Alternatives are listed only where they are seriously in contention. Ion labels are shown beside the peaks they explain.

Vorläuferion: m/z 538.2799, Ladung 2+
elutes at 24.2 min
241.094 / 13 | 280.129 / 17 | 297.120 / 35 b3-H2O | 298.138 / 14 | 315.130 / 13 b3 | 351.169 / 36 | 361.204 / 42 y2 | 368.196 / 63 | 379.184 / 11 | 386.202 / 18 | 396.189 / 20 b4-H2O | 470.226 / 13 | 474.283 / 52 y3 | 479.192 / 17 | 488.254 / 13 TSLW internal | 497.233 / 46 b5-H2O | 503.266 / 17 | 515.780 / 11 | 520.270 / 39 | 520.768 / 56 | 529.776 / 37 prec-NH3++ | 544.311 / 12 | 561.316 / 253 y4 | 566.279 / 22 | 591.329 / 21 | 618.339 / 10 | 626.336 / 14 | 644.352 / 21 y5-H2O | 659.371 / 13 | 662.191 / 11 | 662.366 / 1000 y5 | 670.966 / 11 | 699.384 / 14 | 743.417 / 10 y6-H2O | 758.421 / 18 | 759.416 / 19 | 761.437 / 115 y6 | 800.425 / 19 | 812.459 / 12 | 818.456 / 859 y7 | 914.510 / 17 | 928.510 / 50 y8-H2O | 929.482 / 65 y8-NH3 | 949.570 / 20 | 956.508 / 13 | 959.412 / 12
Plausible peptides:
  EQGVTSLWR, 99%
PTMs: none | Chemical formula: C47H74N14O15 | Precursor mass error: -0.5 ppm | Matched intensity: 82% | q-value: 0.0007

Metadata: The sample material stems from Phytophthora nicotianae. Experimental condition: material: zoospore cell body membrane fraction; time: zoospore stage; medium: V8 liquid medium, then 2% water agar for 7 days, zoospores released in water; extract: membrane-enriched (Mem-PER), SDS-PAGE gel band in-gel tryptic digest. The enzyme used for digestion was trypsin. The instrument in this experiment was timsTOF Pro.